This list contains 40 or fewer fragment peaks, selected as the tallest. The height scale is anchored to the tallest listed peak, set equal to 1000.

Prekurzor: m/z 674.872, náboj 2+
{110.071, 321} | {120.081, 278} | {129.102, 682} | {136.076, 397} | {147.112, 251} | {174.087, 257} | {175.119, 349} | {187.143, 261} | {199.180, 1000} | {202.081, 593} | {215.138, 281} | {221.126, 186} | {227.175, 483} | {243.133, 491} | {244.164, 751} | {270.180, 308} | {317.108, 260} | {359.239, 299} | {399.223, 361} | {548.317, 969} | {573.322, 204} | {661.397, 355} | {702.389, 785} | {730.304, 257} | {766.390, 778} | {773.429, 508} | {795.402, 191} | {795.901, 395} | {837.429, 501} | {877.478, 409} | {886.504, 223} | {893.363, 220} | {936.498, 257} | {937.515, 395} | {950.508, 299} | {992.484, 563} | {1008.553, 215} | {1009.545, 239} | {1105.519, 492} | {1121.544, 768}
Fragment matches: 175.119 [y1]; 766.390 [y6]; 837.429 [y7]; 950.508 [y8]; 270.180 [b3]; 399.223 [b4]; 702.389 [y6-64]; 773.429 [y7-64]; 129.102 [a2]; 136.076 [immonium Y]
Interpretation: GVIEIAPLAYM[+15.9949]R [0.90]
Modifications: oxidation on M11; Monoisotopic mass: 1347.7221 Da; Bonds covered: 5 of 11; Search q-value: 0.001; Source protein: PhoH-like protein (BATR1942_10980, A0ABN3ZC73); Taxon: Bacillus atrophaeus

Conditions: The sample was prepared from Bacillus atrophaeus ATCC 9372. The sample: strain: ATCC 9372; material: spores; extract: SDS-PAGE single band, trypsin digest. Digestion was done with trypsin. The instrument was Q Exactive HF.